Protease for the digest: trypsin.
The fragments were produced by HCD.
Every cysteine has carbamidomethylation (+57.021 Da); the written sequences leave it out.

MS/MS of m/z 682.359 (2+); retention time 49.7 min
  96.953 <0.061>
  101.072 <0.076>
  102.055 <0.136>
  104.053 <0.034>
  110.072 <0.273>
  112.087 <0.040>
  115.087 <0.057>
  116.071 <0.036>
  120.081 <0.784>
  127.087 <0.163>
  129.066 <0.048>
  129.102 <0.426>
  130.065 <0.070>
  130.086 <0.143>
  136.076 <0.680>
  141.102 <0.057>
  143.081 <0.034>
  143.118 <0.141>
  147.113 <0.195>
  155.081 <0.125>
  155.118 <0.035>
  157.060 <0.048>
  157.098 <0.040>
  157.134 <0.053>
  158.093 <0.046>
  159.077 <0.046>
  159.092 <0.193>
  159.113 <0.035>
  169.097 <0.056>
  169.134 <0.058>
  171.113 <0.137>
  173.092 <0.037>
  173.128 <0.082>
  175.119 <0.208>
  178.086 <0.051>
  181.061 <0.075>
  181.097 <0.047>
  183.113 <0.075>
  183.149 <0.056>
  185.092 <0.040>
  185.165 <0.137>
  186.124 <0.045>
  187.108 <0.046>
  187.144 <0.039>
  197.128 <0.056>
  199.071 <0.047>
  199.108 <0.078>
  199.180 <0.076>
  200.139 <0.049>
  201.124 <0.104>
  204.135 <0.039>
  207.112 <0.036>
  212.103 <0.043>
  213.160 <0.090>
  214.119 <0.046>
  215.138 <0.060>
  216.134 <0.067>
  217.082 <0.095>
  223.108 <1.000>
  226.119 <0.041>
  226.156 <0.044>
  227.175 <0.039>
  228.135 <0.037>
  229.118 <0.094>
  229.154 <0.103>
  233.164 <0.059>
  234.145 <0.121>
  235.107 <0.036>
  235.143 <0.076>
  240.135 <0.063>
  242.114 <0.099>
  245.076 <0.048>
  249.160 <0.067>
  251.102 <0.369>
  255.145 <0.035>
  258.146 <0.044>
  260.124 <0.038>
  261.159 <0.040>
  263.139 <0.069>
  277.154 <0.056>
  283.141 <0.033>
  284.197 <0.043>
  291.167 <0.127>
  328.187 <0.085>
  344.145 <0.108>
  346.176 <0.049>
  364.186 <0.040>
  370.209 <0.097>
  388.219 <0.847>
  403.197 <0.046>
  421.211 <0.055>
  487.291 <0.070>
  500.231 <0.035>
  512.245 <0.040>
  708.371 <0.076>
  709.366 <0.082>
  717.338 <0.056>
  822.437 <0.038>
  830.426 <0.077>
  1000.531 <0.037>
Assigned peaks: {"129.102": "y1-H2O+", "130.086": "y1-NH3+", "136.076": "Y immonium", "147.113": "y1+", "216.134": "y2-H2O+", "223.108": "a2+", "234.145": "y2+", "242.114": "internal-PGS", "251.102": "b2+", "284.197": "internal-LGI", "291.167": "y3+", "344.145": "internal-IDD", "346.176": "b3-H2O+", "364.186": "b3+", "370.209": "y4-H2O+", "388.219": "y4+", "403.197": "b4-H2O+", "421.211": "b4+", "487.291": "y5+", "717.338": "y7+", "830.426": "y8+", "1000.531": "y10+"}
Potential peptides:
1. SYLGIIDDVPGSK (prob. 99%)
Mods: none | Elemental formula: C61H98N14O21 | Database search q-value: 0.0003 | Measured neutral mass: 1362.703 Da | Residues the ladder does not order: S1-Y2